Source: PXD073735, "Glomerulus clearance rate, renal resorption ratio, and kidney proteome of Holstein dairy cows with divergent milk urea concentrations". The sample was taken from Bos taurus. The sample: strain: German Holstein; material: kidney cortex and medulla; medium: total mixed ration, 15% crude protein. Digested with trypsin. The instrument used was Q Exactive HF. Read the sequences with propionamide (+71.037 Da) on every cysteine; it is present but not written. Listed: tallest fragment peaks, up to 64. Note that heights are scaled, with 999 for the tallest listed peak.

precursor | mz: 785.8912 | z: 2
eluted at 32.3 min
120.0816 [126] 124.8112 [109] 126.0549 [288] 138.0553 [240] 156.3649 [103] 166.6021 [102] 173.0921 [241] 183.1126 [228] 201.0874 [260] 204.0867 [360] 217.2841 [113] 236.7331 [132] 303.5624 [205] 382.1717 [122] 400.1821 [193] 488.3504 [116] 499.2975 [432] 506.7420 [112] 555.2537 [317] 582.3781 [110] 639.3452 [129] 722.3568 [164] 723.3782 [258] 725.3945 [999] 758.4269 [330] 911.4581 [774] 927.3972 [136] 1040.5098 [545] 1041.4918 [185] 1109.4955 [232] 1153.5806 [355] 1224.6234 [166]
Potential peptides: {"ATSSALEGEPEPQVR": "99%"}
Modifications: none
Calculated mass: 1569.7635 Da
Precursor mass error: +2.8 ppm
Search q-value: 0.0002
Taxon: Bos taurus
Measured neutral mass: 1569.768 Da
Peak identities: 173.09 is b2, 400.18 is b5-H2O, 499.30 is y4, 725.39 is y6, 911.46 is y8, 1040.51 is y9, 1153.58 is y10, 1224.62 is y11